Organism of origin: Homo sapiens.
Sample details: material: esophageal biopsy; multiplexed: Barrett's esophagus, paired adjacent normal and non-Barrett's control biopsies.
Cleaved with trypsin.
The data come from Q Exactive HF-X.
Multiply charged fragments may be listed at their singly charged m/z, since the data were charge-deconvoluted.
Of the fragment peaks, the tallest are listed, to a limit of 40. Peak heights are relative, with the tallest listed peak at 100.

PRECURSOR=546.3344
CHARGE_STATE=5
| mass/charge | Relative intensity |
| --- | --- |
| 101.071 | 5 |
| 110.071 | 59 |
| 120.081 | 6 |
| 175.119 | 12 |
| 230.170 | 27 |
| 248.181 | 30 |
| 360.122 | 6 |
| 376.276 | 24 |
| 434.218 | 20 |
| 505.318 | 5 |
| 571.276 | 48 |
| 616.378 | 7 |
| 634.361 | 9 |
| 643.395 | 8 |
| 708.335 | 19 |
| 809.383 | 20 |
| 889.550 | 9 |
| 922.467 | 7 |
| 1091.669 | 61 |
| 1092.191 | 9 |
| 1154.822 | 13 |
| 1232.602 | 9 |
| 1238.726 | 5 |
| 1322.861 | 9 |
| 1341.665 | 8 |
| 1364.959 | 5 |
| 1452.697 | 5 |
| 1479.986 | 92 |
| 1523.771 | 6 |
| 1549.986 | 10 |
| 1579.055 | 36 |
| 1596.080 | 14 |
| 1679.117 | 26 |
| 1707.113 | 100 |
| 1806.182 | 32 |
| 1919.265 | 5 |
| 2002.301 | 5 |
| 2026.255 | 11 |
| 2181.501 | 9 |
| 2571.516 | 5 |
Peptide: [TMT6plex]-LK[TMT6plex]PK[TMT6plex]PIDVQVITHHMQR
Match confidence: 0.99
Precursor error: +0.2 ppm; Intensity explained: 67%; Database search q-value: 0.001
Fragment annotation: Q immonium = 101.071; H immonium = 110.071; y1 = 175.119; intact tag = 230.170; y3 = 434.218; y4 = 571.276; y5 = 708.335; y6 = 809.383; y7 = 922.467; b4 = 1154.822; b6 = 1364.959; b7 = 1479.986; b8 = 1579.055; a9 = 1679.117; b9 = 1707.113; b10 = 1806.182; b11 = 1919.265; b12-H2O = 2002.301